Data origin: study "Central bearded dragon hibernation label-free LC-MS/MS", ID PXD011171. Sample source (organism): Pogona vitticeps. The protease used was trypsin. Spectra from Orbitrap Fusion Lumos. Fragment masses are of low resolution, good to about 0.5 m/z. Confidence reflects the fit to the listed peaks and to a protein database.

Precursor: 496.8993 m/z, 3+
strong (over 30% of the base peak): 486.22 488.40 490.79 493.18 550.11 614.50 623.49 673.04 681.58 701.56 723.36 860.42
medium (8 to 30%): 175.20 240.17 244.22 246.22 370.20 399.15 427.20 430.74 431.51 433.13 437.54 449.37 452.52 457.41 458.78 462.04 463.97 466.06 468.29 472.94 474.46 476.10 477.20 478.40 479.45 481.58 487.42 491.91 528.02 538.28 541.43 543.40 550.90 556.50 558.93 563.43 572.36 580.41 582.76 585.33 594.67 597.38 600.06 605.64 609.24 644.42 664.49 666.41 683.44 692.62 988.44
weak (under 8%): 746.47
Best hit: SGVEQQHGGAYEAR [very high]
Chemical formula: C61H93N21O23 | Error: +0.5 ppm | Bond coverage: 12 of 13 | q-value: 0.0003 | Protein's organism: Pogona vitticeps | Order taken from the database: Y11-E12
Assignments:
- 623.49: y11^2
- 723.36: y7
- 673.04: y12^2
- 860.42: y8
- 701.56: y13^2
- 558.93: y10^2
- 430.74: y8^2
- 666.41: y6
- 246.22: y2
- 175.20: y1
- 988.44: y9
- 538.28: y4
- 244.22: b3
- 609.24: y5